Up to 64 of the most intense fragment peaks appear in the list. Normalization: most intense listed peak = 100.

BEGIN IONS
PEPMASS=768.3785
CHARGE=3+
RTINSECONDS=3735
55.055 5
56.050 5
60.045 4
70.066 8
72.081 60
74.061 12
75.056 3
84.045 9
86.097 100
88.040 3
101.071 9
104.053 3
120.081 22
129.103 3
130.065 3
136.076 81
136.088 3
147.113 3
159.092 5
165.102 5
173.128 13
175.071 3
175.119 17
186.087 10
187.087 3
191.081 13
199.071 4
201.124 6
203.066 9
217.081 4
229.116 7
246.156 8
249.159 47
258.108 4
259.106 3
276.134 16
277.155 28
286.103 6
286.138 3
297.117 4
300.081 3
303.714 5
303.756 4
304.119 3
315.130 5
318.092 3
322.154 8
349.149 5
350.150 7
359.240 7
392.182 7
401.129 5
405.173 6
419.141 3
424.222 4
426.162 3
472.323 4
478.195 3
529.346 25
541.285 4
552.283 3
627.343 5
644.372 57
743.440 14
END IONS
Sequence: YIFQEGQYLDSDTVN(deam)GLLAR, probability 99%
Precursor error: +0.8 ppm
Intensity explained: 85%
Cleavages seen: 10 of 19
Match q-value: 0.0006
Neutral mass: 2302.114 Da
Residues whose order the peaks leave open: Y1-I2, E5-T13
Assigned peaks: S immonium (60.045); V immonium (72.081); T immonium (74.061); E-H2O immonium (84.045); L/I immonium (86.097); D immonium (88.040); Q immonium (101.071); F immonium (120.081); Y immonium (136.076); TV-CO internal (173.128); DS-CO internal (175.071); y1+ (175.119); GQ internal (186.087); DT-H2O internal (199.071); TV internal (201.124); DS internal (203.066); DT internal (217.081); LD internal (229.116); y2+ (246.156); a2+ (249.159); QE internal (258.108); FQ internal (276.134); b2+ (277.155); N(deam)GL internal (286.138); QEG-H2O internal (297.117); DSD-H2O internal (300.081); QEG internal (315.130); DSD internal (318.092); GQY internal (349.149); y3+ (359.240); YLD internal (392.182); DSDT internal (419.141); b3+ (424.222); y4+ (472.323); EGQY internal (478.195); y5+ (529.346); b4+ (552.283); y6-NH3+ (627.343); y6+ (644.372); y7+ (743.440)

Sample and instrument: The sample originates from Fructobacillus tropaeoli. The sample: strain: CRL 2034; material: cell-free extract; medium: MRSf; time: 24 h growth; extract: size-exclusion chromatography selenium peak fraction, trypsin digest. The proteins were cleaved with trypsin. Run on Q Exactive HF, fragmented with HCD.